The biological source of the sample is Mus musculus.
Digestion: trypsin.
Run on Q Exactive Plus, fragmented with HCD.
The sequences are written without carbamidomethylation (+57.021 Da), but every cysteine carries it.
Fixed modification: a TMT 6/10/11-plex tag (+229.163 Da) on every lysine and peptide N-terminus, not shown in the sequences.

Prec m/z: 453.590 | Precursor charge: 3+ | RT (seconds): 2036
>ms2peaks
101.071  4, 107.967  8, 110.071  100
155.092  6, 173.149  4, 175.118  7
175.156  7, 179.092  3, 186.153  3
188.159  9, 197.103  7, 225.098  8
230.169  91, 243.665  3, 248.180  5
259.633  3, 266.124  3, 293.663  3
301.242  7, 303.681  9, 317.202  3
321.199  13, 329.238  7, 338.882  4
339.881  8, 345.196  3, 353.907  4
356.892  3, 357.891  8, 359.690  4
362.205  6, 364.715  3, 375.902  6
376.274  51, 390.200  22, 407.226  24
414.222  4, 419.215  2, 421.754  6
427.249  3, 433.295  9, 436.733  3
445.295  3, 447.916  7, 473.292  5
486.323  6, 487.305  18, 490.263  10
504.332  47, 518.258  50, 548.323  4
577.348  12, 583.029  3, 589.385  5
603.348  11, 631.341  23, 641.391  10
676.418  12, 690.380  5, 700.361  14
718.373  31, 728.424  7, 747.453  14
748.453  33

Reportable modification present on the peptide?
None to report.

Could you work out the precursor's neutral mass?
First m/z − 1.00728, then × 3: 1357.748 Da.

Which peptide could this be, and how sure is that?
CQLSHQK
Estimated confidence: 99%
Close rivals: nothing close

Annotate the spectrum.
y1 +K 376.274 | y2 +Q 504.332 | y3 +H 641.391 | y3²⁺ 321.199 | y4 +S 728.424 | y4²⁺ 364.715 | b1 +C 390.200 | b2 +Q 518.258 | b3 +L 631.341 | b4 +S 718.373 | y2-H2O 486.323 | y2-NH3 487.305 | b4-H2O 700.361 | b5-H2O²⁺ 419.215 | a1 362.205 | a2 490.263 | a3 603.348 | a4 690.380 | prec-NH3³⁺ 447.916 | internal-SH-CO 197.103 | internal-SH 225.098 | internal-HQ 266.124 | imm(Q) 101.071 | imm(H) 110.071 | tag ion 230.169

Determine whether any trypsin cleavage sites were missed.
None present.

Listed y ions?
y1, y2, y3 and y4.

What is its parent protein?
Kinectin (Ktn1, Q61595), residues 955 to 961 (not unique: other genes encoding it, 2).